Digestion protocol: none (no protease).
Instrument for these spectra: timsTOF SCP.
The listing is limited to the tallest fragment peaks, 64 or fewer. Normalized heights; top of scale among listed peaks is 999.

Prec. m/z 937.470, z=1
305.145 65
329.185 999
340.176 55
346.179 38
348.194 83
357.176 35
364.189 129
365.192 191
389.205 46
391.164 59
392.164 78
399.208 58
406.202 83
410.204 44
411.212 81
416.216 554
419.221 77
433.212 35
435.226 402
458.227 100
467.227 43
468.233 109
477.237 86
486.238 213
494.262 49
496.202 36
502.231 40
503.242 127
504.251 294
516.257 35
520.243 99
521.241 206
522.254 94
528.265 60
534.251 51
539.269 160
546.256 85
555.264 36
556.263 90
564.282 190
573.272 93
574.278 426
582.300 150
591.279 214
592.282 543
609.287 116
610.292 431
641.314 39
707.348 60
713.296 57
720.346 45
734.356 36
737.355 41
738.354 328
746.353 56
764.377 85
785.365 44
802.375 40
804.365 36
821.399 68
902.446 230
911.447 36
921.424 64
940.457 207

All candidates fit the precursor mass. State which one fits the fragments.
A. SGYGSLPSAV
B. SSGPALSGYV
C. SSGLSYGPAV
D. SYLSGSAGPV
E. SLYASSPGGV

Candidate E. In terms of matched b and y ions, the counts are 0 for A, 0 for B, 0 for C, 2 for D and 9 for E.

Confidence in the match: 99%
Labelled peaks: {"y(4)": 329.19, "internal LYA": 348.19, "b(3)": 364.19, "y(5)": 416.22, "b(4)": 435.23, "a(5)": 494.26, "y(6)": 503.24, "b(5)-H2O": 504.25, "b(5)": 522.25, "y(7)-H2O": 556.26, "y(7)": 574.28, "b(6)-H2O": 591.28, "b(6)": 609.29, "y(8)": 737.36, "b(9)-H2O": 802.38}